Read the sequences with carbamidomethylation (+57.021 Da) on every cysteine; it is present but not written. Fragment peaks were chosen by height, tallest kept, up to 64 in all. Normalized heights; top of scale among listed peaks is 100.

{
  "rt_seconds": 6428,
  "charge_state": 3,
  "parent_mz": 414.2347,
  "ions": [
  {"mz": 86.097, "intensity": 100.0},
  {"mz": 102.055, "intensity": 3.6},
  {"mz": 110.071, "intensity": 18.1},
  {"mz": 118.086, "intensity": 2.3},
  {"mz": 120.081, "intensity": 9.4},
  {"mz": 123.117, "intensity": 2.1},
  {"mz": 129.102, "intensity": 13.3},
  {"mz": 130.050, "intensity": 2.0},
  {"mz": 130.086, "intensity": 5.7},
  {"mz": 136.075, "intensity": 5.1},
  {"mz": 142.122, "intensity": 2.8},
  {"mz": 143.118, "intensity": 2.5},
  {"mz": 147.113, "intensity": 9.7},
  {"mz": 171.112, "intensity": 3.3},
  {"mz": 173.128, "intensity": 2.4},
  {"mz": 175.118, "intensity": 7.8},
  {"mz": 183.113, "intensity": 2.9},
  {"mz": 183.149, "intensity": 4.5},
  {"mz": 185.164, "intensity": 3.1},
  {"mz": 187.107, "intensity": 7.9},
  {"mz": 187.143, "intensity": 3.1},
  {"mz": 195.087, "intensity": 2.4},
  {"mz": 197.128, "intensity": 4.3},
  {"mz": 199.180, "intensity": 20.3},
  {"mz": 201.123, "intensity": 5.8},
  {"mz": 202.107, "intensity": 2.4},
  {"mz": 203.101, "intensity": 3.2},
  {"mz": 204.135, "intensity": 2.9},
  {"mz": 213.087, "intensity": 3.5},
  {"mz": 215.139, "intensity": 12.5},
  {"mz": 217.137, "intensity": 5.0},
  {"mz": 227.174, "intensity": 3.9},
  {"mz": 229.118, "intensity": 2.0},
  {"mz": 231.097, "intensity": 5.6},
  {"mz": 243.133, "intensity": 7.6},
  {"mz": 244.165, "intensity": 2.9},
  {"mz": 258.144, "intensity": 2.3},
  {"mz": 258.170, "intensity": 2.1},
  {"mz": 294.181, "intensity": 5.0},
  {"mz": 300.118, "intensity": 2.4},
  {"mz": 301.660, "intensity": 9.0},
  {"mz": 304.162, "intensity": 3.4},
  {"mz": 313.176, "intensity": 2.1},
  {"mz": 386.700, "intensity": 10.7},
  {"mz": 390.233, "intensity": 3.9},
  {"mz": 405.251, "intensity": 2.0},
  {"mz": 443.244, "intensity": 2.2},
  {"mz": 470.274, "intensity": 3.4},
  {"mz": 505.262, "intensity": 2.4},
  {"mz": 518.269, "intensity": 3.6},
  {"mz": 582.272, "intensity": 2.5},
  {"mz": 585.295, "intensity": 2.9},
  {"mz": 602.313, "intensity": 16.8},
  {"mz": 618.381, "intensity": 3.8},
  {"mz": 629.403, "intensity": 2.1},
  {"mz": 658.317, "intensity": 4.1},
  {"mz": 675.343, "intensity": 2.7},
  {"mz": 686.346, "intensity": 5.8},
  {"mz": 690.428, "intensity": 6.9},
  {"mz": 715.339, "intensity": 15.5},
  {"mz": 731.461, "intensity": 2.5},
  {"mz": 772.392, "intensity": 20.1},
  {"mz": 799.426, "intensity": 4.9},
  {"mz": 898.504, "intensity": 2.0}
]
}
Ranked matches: {"IEIIPNKEER": "60%", "IELIPDQKER": "40%"}
Another sequence also explains some of the peaks.
Neutral mass: 1239.682 Da
Fragment matches (best match):
imm L/I: 86.097
imm E: 102.055
y1: 175.118
a2: 215.139
b2: 243.133
y2: 304.162
y6++: 386.700
y7++: 443.244
y5-NH3: 658.317
y5: 675.343
y6: 772.392

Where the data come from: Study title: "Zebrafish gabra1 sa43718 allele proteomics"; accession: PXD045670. Organism of origin: Danio rerio. Sample details: material: whole brain homogenate. The proteins had been digested by trypsin. These spectra were measured on Q Exactive.